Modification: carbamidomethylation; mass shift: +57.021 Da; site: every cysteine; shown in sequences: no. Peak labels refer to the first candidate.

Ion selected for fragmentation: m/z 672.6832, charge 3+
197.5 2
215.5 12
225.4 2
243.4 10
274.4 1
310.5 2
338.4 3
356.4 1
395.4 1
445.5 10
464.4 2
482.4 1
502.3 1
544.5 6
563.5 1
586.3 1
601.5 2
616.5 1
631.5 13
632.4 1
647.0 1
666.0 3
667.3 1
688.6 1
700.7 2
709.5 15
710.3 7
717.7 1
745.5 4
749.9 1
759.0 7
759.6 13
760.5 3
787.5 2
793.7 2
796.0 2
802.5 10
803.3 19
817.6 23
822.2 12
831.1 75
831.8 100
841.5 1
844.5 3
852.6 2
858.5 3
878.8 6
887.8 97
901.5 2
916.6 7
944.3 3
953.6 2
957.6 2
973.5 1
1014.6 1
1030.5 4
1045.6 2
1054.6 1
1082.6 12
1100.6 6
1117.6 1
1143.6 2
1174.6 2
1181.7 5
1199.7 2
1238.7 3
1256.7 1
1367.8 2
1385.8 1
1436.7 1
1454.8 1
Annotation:
y4: 445.5
y5: 544.5
y6: 631.5
y8: 817.6
y9: 916.6
y10: 1045.6
y11: 1174.6
y12 2+: 666.0
y13 2+: 709.5
y14 2+: 759.0
y15 2+: 802.5
y16 2+: 831.1
y17 2+: 887.8
y18 2+: 944.3
b2: 243.4
b10: 1100.6
b11: 1199.7
y13-H2O 2+: 700.7
y15-H2O 2+: 793.7
y16-H2O 2+: 822.2
y17-H2O 2+: 878.8
b2-H2O: 225.4
b3-H2O: 338.4
b10-H2O: 1082.6
b11-H2O: 1181.7
b12-H2O: 1238.7
a2: 215.5
y6 13C: 632.4
Hits:
1) ELIGSVSREEVGESVGNVR	0.99
Chemical formula: C83H142N26O32; Calculated monoisotopic mass: 2015.0283 Da; Intensity explained: 63%; Bonds covered: 14 of 18; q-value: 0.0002; Neutral mass: 2015.028 Da

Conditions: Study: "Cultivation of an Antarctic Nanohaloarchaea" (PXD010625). The sample was digested using trypsin. Instrument: Orbitrap Fusion Lumos. Low-resolution MS/MS; allow 0.5 m/z on fragment masses.